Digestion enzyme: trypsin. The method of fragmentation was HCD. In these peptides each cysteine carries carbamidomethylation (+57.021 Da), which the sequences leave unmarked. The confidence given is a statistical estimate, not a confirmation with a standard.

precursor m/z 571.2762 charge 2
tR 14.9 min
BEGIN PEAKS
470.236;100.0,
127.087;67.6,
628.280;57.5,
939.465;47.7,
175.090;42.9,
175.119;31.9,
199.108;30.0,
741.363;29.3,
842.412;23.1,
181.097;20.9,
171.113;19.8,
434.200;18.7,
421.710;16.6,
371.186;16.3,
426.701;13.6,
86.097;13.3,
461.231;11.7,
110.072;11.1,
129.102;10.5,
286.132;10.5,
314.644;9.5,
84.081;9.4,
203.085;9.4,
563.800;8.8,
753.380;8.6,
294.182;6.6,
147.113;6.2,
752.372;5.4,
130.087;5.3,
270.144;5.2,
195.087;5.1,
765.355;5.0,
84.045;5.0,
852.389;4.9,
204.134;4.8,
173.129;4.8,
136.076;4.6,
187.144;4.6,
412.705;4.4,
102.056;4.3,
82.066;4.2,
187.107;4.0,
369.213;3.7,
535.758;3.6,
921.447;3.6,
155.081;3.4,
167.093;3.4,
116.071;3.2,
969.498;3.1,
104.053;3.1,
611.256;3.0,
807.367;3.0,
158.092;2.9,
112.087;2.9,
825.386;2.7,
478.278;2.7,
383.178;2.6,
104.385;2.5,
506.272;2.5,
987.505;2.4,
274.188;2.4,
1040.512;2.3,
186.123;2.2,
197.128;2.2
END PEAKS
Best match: AMPTIGHGSDR - high, 99%
Mods: none; Molecular formula: C46H76N16O16S; Residues the ladder does not order: G8-S9
Assigned peaks: 86.097 (Imm-L/I); 104.053 (Imm-M); 110.072 (Imm-H); 112.087 (Imm-R-NH3); 158.092 (y1-NH3); 167.093 (internal GH-CO); 171.113 (internal IG); 175.090 (a2); 175.119 (y1); 181.097 (internal PT-H2O); 195.087 (internal GH); 199.108 (internal PT); 203.085 (b2); 286.132 (y5 2+); 314.644 (y6 2+); 369.213 (internal PTIG); 371.186 (y7 2+); 383.178 (b4-H2O); 412.705 (y8-H2O 2+); 421.710 (y8 2+); 426.701 (b9 2+); 434.200 (y4); 461.231 (y9-H2O 2+); 470.236 (y9 2+); 506.272 (internal PTIGH); 535.758 (y10 2+); 611.256 (y6-NH3); 628.280 (y6); 741.363 (y7); 825.386 (y8-NH3); 842.412 (y8); 921.447 (y9-H2O); 939.465 (y9)